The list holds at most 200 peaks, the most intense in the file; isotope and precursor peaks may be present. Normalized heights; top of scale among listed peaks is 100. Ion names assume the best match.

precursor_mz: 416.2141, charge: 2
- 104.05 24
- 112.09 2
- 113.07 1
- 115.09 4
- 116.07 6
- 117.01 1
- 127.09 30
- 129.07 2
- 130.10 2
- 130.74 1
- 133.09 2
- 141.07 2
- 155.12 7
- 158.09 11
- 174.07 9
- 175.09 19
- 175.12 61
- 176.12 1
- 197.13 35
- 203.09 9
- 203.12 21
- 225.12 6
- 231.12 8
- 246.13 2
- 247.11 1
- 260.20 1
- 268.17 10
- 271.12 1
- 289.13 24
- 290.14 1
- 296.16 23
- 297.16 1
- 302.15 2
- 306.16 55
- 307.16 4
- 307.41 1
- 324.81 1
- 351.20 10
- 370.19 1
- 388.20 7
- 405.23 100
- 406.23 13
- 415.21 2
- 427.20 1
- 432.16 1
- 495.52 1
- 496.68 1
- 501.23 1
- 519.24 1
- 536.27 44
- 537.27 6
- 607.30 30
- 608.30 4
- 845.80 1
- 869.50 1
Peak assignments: 175.12 = y1 +R, 306.16 = y2 +M, 405.23 = y3 +V, 536.27 = y4 +M, 607.30 = y5 +A, 225.12 = b2 +[Gln->pyro-Glu]-QL, 296.16 = b3 +A, 427.20 = b4 +M, 158.09 = y1-NH3, 289.13 = y2-NH3, 388.20 = y3-NH3, 519.24 = y4-NH3, 197.13 = a2, 268.17 = a3, 175.09 = internal AM-CO, 203.09 = internal AM, 203.12 = internal MV-CO, 231.12 = internal MV, 302.15 = internal AMV, 104.05 = imm(M), 112.09 = imm(R-NH3), 176.12 = y1 isotope, 290.14 = y2-NH3 isotope, 297.16 = b3 isotope, 307.16 = y2 isotope, 406.23 = y3 isotope, 537.27 = y4 isotope, 608.30 = y5 isotope
Peptide call: [Gln->pyro-Glu]-QLAMVMR - firm, 99%
PTMs: cyclisation to pyroglutamate on the N-terminus
Elemental formula: C35H62N10O9S2
Bonds covered: 5 of 6
Neutral mass: 830.414 Da

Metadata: The biological source of the sample is Homo sapiens. Recorded for this sample: strain: normal human dermal fibroblasts; material: cell culture supernatant (secreted proteins); treatment: interleukin-1beta. Cleaved with trypsin. Fragmentation | HCD.